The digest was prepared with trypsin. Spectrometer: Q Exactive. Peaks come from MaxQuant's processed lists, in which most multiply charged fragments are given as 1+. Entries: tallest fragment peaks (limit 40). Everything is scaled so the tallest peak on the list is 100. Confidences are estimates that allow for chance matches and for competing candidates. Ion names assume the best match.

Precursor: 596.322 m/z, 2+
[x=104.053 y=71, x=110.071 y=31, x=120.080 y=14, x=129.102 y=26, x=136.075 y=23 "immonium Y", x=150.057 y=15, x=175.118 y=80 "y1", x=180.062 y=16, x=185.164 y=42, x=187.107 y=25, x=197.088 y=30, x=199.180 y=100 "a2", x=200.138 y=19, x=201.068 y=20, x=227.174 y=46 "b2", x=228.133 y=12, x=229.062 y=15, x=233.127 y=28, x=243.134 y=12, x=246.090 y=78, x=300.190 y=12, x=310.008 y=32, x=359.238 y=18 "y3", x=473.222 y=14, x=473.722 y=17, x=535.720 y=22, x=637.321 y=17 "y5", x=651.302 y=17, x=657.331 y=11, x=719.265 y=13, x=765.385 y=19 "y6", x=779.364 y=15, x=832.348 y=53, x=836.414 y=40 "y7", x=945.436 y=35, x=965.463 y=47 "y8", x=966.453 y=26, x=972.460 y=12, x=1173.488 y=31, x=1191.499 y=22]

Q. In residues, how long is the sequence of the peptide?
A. Number of residues: 10.

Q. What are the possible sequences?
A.
- ILEAQYDIAR | very high

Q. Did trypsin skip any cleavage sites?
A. Missed cleavages: none.